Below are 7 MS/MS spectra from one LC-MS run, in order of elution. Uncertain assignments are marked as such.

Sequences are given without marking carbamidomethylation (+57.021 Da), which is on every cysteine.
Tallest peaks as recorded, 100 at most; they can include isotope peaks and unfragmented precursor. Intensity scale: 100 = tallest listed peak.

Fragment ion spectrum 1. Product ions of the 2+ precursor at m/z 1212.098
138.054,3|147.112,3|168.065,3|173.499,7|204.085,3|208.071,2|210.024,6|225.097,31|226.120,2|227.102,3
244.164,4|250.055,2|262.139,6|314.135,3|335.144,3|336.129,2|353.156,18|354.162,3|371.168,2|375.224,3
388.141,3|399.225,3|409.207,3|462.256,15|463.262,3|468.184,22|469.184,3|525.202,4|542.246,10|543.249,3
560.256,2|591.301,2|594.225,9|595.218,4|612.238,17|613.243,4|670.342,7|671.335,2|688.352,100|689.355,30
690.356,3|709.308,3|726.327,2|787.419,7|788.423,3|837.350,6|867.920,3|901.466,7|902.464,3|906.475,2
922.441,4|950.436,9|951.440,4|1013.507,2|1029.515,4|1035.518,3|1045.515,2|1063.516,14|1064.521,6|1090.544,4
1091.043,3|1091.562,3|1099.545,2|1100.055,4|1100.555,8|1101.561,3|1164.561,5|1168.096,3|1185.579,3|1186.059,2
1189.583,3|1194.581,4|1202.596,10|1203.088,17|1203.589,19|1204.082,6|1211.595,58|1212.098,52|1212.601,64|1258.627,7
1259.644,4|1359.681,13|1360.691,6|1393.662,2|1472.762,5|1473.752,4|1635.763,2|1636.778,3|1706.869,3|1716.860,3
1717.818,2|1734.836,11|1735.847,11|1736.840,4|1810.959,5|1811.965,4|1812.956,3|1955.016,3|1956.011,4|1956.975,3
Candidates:
- SHQN[Deamidated]GSPQLLTGTAQNVPESLDK at M+1 | 90%
Modifications: deamidation on N4
Marked peaks: 147.112 is y1, 225.097 is b2, 226.120 is internal PQ, 227.102 is internal PE, 262.139 is y2, 314.135 is internal PES, 335.144 is b3-H2O, 336.129 is b3-NH3, 353.156 is b3, 354.162 is b3 iso1, 375.224 is y3, 462.256 is y4, 463.262 is y4 iso1, 468.184 is b4, 469.184 is b4 iso1, 525.202 is b5, 542.246 is internal PESLD, 543.249 is internal PESLD iso1, 591.301 is y5, 594.225 is b6-H2O, 595.218 is b6-NH3, 612.238 is b6, 613.243 is b6 iso1, 670.342 is y6-H2O, 671.335 is y6-NH3, 688.352 is y6, 689.355 is y6 iso1, 690.356 is y6 iso2, 787.419 is y7, 788.423 is y7 iso1, 837.350 is b8, 867.920 is b17++, 901.466 is y8, 902.464 is y8 iso1, 922.441 is a9, 950.436 is b9, 951.440 is b9 iso1, 1029.515 is y9, 1035.518 is y20++, 1045.515 is b10-H2O, 1063.516 is b10, 1064.521 is b10 iso1, 1090.544 is y21-H2O++, 1091.043 is y21-H2O++ iso1, 1099.545 is y21++, 1100.055 is y21++ iso1, 1100.555 is y10, 1101.561 is y10 iso1, 1164.561 is b11, 1168.096 is y22++, 1202.596 is precursor-H2O++, 1203.088 is precursor-NH3++, 1203.589 is precursor-NH3++ iso1, 1204.082 is precursor-NH3++ iso2, 1211.595 is precursor++, 1212.098 is precursor++ iso1, 1212.601 is precursor++ iso2, 1258.627 is y12, 1359.681 is y13, 1360.691 is y13 iso1, 1393.662 is b14, 1472.762 is y14, 1635.763 is b16, 1636.778 is b16 iso1, 1716.860 is b17-H2O, 1717.818 is b17-NH3, 1734.836 is b17, 1735.847 is b17 iso1, 1736.840 is b17 iso2, 1810.959 is y17, 1811.965 is y17 iso1, 1812.956 is y17 iso2, 1955.016 is y19, 1956.011 is y19 iso1

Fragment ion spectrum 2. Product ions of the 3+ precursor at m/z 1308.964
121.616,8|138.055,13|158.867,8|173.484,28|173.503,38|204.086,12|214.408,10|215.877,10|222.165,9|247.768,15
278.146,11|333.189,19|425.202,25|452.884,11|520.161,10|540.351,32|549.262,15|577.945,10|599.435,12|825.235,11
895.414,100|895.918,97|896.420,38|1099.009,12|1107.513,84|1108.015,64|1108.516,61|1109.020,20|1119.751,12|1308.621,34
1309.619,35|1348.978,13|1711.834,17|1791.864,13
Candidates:
- KLNLAPAASTTSEASGPNPPTEPPSDLTNTENTASEASR at M+1 | 55%
Marked peaks: 333.189 is y3, 425.202 is internal PPTE, 540.351 is b5, 549.262 is y5, 895.414 is y17++, 895.918 is y17++ iso1, 896.420 is y17++ iso2, 1099.009 is y21-NH3++, 1107.513 is y21++, 1108.015 is y21++ iso1, 1108.516 is y21++ iso2, 1109.020 is y21++ iso3

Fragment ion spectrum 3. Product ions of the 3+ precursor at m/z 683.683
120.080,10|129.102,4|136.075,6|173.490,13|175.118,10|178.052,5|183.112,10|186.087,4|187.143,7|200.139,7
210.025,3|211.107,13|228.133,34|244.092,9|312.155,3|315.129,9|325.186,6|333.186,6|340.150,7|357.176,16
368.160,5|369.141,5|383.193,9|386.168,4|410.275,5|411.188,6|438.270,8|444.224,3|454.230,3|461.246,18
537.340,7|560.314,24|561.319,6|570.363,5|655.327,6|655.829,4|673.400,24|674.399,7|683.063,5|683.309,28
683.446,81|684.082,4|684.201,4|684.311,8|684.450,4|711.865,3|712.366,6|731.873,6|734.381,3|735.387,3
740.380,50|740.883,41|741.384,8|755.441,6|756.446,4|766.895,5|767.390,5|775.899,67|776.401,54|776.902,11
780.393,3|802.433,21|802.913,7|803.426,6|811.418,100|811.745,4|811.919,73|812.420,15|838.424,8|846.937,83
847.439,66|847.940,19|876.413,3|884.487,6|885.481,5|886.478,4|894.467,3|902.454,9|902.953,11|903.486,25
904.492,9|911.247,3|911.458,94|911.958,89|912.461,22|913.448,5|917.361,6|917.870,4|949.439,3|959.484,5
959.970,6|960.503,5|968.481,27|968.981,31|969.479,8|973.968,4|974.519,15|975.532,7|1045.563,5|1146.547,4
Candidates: no confident match

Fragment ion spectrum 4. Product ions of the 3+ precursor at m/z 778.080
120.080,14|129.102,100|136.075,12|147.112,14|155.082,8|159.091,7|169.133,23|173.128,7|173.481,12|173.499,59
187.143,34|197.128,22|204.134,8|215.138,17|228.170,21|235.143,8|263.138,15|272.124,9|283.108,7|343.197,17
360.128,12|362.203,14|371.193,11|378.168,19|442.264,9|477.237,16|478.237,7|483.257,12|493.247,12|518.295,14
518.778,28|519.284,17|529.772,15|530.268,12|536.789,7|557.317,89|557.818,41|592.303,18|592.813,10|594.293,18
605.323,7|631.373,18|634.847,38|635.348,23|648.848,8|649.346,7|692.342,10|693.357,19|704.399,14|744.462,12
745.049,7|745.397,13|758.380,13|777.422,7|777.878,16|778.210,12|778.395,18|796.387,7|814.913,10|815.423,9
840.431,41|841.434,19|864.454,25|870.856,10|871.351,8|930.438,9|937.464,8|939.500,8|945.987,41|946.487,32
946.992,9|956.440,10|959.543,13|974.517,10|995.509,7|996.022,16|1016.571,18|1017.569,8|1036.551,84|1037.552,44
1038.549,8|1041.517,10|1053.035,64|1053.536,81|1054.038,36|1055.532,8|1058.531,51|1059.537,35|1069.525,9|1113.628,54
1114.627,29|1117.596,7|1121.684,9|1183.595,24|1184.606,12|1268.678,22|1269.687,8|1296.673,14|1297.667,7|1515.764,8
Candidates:
- VKDVYVITDQIPVFVTMSQK, carrying a sodium ion in place of a proton (+21.982 Da) at an undetermined site | 90%
Marked peaks: 120.080 is immonium F, 129.102 is y1-H2O, 136.075 is immonium Y, 147.112 is y1, 228.170 is b2, 343.197 is b3, 362.203 is y3, 378.168 is internal DVY, 442.264 is b4, 477.237 is internal DVYV, 478.237 is internal DVYV iso1, 493.247 is y4, 518.778 is y9++, 519.284 is y9++ iso1, 592.303 is b10++, 594.293 is y5, 605.323 is b5, 648.848 is b11++, 649.346 is b11++ iso1, 693.357 is y6, 704.399 is b6, 758.380 is y13++, 814.913 is y14++, 840.431 is y7, 841.434 is y7 iso1, 864.454 is y15++, 937.464 is y16-NH3++, 939.500 is y8, 945.987 is y16++, 946.487 is y16++ iso1, 946.992 is y16++ iso2, 995.509 is y17++, 1036.551 is y9, 1037.552 is y9 iso1, 1038.549 is y9 iso2, 1053.035 is y18++, 1053.536 is y18++ iso1, 1054.038 is y18++ iso2, 1055.532 is b9, 1183.595 is b10, 1184.606 is b10 iso1, 1268.678 is a11, 1269.687 is a11 iso1, 1296.673 is b11, 1297.667 is b11 iso1, 1515.764 is y13

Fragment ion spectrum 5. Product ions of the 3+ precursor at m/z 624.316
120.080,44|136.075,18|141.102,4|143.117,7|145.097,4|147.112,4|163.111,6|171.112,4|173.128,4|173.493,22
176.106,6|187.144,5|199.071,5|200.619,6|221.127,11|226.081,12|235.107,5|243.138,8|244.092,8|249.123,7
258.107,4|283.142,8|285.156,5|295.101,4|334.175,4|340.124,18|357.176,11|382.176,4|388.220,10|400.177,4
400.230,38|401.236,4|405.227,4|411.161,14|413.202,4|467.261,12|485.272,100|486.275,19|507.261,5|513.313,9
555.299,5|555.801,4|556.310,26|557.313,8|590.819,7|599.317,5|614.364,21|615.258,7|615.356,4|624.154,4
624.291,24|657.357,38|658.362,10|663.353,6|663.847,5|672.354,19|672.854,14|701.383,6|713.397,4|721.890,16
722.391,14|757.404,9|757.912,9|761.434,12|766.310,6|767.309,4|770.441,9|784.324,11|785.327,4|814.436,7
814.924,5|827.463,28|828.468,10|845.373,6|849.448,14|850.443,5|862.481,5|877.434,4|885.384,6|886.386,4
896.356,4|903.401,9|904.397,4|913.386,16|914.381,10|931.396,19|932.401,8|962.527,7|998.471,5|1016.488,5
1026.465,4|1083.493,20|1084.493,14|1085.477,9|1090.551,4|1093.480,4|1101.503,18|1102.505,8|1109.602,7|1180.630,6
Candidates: unidentified

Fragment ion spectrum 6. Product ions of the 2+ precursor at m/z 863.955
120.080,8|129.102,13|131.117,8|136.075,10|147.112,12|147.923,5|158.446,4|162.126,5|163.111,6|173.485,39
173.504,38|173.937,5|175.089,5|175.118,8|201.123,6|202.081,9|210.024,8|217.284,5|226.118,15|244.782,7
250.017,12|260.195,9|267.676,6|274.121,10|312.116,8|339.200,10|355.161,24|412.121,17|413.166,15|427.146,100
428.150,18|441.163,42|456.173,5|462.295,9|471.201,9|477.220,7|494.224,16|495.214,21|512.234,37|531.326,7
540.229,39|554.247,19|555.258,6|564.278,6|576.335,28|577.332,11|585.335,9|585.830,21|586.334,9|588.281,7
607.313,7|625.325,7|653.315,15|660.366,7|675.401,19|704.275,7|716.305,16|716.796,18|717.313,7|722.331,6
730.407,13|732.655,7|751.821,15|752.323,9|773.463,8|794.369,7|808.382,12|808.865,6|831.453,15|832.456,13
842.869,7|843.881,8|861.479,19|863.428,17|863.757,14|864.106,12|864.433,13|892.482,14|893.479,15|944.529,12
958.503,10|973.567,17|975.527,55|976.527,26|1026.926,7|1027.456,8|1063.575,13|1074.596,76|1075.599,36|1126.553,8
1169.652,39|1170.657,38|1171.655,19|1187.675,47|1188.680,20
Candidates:
- VN[Ammonia-loss]DDIIVNWVNTTLK | 70%
Marked peaks: 129.102 is y1-H2O, 147.112 is y1, 260.195 is y2, 312.116 is b3, 427.146 is b4, 428.150 is b4 iso1, 441.163 is internal N[Ammonia-loss]DDI, 462.295 is y4, 512.234 is a5, 540.229 is b5, 576.335 is y5, 585.335 is y10-H2O++, 585.830 is y10-NH3++, 586.334 is y10-NH3++ iso1, 653.315 is b6, 675.401 is y6, 861.479 is y7, 958.503 is y8-NH3, 975.527 is y8, 976.527 is y8 iso1, 1074.596 is y9, 1075.599 is y9 iso1, 1169.652 is y10-H2O, 1170.657 is y10-H2O iso1, 1171.655 is y10-H2O iso2, 1187.675 is y10, 1188.680 is y10 iso1

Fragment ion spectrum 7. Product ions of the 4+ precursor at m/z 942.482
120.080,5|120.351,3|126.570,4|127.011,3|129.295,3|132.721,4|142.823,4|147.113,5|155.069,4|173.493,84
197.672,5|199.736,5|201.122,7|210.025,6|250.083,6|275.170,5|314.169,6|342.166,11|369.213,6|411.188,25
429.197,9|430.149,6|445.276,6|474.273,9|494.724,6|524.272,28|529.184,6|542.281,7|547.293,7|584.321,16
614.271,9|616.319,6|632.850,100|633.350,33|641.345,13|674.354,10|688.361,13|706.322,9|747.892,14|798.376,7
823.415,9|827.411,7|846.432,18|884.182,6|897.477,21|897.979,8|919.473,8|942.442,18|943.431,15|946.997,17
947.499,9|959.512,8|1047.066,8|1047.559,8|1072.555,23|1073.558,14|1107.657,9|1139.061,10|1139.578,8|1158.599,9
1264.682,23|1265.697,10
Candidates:
- SLVQTYVGAISNGSLPCM[Oxidation]ESAVLTLAQIENSAAVQK at M+1 | 55%
Marked peaks: 147.113 is y1, 201.122 is b2, 275.170 is y2, 445.276 is y4, 674.354 is b6-H2O, 846.432 is y8, 919.473 is b9, 959.512 is y9, 1158.599 is y11

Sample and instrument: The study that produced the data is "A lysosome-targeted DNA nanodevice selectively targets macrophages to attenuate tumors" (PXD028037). Sample origin: Mus musculus. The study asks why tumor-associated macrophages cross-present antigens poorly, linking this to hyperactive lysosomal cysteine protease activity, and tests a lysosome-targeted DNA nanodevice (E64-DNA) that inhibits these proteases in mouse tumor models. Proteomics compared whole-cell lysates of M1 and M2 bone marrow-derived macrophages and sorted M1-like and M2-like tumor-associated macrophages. Enzyme: trypsin. Acquisition details: instrument Orbitrap Fusion Lumos, fragmentation HCD.